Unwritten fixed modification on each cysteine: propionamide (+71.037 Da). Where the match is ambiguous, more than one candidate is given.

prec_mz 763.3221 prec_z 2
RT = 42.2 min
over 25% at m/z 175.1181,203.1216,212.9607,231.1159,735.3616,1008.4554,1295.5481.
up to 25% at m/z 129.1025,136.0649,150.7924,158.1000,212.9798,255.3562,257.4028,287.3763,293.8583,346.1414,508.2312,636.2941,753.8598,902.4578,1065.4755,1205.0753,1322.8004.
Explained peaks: 175.12: y_1 | 508.23: y_3 | 636.29: y_4 | 735.36: y_5 | 1008.46: y_8 | 1065.48: y_9 | 1295.55: y_11 | 231.12: b_2 | 346.14: b_3 | 203.12: a_2
Peptide: MVDDGSGEVQM[Oxidation]WR
Match probability: 0.99
Alternative assignments: n/a
PTMs: oxidation on M11 | Precursor mass error: -2.7 ppm | Explained intensity: 58% | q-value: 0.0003 | Precursor neutral mass: 1524.630 Da | Residues the ladder does not order: M1-V2, S6-E8, M11-W12

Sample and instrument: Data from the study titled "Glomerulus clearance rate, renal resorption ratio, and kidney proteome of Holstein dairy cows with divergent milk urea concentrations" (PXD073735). Origin (species): Bos taurus. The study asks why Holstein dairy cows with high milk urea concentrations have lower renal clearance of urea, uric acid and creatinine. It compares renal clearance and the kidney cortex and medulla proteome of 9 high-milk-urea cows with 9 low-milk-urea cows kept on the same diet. The sample: strain: German Holstein; material: kidney cortex and medulla; medium: total mixed ration, 15% crude protein. Protease for the digest: trypsin. Mass spectrometer used: Q Exactive HF.